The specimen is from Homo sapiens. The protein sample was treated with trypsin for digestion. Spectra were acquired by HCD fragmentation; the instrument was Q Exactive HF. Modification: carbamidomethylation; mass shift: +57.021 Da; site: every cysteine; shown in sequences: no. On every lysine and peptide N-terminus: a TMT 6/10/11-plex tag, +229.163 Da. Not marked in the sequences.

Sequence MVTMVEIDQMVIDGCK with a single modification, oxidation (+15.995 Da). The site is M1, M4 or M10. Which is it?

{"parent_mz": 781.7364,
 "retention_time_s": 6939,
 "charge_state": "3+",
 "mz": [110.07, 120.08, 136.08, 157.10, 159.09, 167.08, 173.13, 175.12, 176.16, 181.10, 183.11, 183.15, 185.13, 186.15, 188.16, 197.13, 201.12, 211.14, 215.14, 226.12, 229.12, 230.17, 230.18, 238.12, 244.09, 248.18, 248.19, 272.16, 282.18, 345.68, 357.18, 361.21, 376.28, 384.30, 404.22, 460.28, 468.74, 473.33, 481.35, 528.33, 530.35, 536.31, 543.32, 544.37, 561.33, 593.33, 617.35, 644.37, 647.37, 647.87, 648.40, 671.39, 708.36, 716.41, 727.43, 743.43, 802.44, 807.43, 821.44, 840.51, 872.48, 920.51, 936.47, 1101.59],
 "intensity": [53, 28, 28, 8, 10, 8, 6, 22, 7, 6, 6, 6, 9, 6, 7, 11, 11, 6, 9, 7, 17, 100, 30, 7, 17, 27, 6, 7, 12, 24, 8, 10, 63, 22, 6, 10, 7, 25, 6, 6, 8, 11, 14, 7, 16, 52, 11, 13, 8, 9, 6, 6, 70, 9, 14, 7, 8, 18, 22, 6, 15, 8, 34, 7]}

What is seen for b1 at 361.21, b2 at 460.28 and b3 at 561.33 fits M4 and does not fit M1. It is M4, and not M10, that fits b5 at 807.43 and b6 at 936.47. The modification lies on M4, hence MVTM(ox)VEIDQMVIDGCK.

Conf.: near certain
Ion assignments: 376.28 y1, 536.31 y2, 593.33 y3, 821.44 y5, 920.51 y6, 361.21 b1, 460.28 b2, 561.33 b3, 708.36 b4, 807.43 b5, 936.47 b6, 345.68 y4-H2O++, 543.32 b3-H2O, 644.37 b4-CH4SO, 743.43 b5-CH4SO, 872.48 b6-CH4SO, 357.18 int IDQ, 230.17 whole tag